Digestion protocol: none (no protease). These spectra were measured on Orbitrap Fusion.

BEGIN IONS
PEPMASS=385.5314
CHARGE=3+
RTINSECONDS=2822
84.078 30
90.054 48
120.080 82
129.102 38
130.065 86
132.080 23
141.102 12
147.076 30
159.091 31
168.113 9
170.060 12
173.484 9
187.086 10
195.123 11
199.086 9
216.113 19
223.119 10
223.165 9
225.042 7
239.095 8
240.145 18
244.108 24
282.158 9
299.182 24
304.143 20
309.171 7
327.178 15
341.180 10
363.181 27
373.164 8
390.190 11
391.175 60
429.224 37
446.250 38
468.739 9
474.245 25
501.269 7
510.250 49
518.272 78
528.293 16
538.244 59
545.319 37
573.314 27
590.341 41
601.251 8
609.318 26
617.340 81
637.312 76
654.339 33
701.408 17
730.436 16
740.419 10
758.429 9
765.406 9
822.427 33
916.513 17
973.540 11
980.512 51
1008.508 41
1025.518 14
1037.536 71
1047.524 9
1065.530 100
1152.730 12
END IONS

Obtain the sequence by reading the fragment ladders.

The 3+ precursor ion, m/z 385.5314, has neutral mass 1153.572 Da.

y ions: C-terminus first, starting mass water plus a proton (19.018):
y1 90.054: +71.036 = A
y2 147.076: +57.022 = G
y 518.272: +371.196 = a gap that this step does not resolve
y 617.340: +99.068 = V
From the last y ion to the intact peptide (MH+): 537.24 = a gap that this step does not resolve

b ladder as read from the N-terminus, with a proton (1.007) as the base:
b2 304.143: +303.136 = a gap that may be M(+15.99) + R (this step gives no order)
b3 391.175: +87.032 = S
b4 538.244: +147.069 = F
b5 637.312: +99.068 = V
b6 765.406: +128.094 = K
b7 822.427: +57.021 = G
b8 1008.508: +186.081 = W
b9 1065.530: +57.022 = G
End of the b ladder to MH+ - H2O: 71.04 = A

Sequence with mass gaps: [gap 303.136]SFVKGWGA.

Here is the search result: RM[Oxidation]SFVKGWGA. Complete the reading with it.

303.136 Da is RM[Oxidation], whose residues add up to 303.137.
The whole peptide comes to 1153.570 Da, against 1153.572 measured.

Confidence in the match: very strong, 99%
Fragment matches:
b9: 1065.530
imm. F: 120.080
y6: 617.340
y5: 518.272
b5: 637.312
a9: 1037.536
b3: 391.175
b4: 538.244
a8: 980.512
a4: 510.250
y1: 90.054
b8: 1008.508
KGWG internal: 429.224
b7: 822.427
imm. W: 159.091
y2: 147.076
b5-CH4SO: 573.314
a3: 363.181
a5: 609.318
b4-CH4SO: 474.245
GW internal: 244.108
b2: 304.143
GW-CO internal: 216.113
b2-CH4SO: 240.145
b6-CH4SO: 701.408
b3-CH4SO: 327.178
b3-H2O 2+: 187.086
b7-CH4SO: 758.429
b9-H2O: 1047.524
b6: 765.406
b3-H2O: 373.164
y6 2+: 309.171